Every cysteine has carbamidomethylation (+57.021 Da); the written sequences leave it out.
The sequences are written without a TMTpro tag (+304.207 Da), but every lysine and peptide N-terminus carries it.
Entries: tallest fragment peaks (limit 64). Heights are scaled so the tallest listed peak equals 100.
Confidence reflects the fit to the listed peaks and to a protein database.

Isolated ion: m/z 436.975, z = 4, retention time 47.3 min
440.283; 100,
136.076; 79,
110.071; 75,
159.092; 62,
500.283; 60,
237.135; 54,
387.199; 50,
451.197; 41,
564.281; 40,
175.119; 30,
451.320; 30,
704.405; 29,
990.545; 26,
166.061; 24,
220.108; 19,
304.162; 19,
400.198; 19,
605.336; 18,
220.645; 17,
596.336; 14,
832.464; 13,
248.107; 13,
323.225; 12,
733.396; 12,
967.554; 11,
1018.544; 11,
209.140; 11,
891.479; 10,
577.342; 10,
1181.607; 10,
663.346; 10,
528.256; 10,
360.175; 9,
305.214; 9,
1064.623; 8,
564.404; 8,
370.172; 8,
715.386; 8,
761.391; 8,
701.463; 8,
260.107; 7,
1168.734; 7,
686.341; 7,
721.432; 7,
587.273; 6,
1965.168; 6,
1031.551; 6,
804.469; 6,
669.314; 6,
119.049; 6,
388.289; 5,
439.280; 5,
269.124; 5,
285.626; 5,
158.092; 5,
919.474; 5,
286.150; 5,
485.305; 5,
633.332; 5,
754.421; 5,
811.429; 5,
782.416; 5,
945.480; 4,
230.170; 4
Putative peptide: VHYQWYLM(ox)ER
Chance of being right: 99%
Close rivals: n/a
Chemical formula: C75[13C]7H118N18[15N]2O20S | Monoisotopic mass: 1743.8728 Da | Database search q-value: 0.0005 | Residues the ladder does not order: V1-Y3
Labelled peaks: 136.076 imm Y, 110.071 imm H, 159.092 imm W, 500.283 y4-64, 387.199 y3-64, 451.197 y3, 564.281 y4, 175.119 y1, 704.405 b3, 990.545 a5, 304.162 y2, 832.464 b4, 1018.544 b5, 1181.607 b6, 663.346 y5-64, 305.214 intact tag, 804.469 a4, 158.092 y1-17, 286.150 y2-18

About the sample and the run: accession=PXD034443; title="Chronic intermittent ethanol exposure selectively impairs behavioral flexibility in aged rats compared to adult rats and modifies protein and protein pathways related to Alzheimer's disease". In terms of species, the sample is from Rattus norvegicus. Recorded for this sample: material: hippocampus; time: young adult (8 weeks old at start); tmt mix: ethanol gavage and water gavage rats; fraction: 9. The peptides result from digestion with trypsin. Instrument: Q Exactive HF.